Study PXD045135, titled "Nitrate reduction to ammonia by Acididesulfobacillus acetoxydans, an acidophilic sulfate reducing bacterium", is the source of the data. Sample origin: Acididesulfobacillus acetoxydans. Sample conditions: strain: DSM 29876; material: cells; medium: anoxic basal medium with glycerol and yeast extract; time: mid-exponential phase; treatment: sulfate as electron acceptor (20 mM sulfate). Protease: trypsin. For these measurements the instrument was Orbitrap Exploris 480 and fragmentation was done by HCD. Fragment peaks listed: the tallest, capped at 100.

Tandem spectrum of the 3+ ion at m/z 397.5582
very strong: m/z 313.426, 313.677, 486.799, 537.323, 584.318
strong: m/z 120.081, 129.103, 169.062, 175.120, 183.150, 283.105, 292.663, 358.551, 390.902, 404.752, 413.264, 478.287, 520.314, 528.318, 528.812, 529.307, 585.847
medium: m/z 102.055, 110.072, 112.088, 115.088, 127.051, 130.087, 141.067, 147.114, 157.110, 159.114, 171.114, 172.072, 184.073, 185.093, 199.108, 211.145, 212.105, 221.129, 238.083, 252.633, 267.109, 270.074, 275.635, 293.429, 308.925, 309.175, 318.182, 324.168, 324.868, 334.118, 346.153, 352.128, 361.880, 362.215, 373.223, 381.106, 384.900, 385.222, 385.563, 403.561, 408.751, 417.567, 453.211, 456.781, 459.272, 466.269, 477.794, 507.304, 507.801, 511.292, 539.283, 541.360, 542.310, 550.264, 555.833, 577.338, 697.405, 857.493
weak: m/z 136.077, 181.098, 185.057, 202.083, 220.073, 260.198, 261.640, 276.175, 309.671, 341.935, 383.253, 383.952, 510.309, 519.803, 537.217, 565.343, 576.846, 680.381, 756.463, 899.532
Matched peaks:
- 102.055: immonium E
- 110.072: immonium H
- 129.103: y1-H2O+
- 130.087: y1-NH3+
- 147.114: y1+
- 159.114: y3++
- 260.198: y2+
- 275.635: b5++
- 324.168: b3+
- 453.211: b4+
- 510.309: y5-H2O+
- 511.292: y5-NH3+
- 528.318: y5+
- 550.264: b5+
What it could be:
  SVHEPLQT[-18.0106]GLK [40%]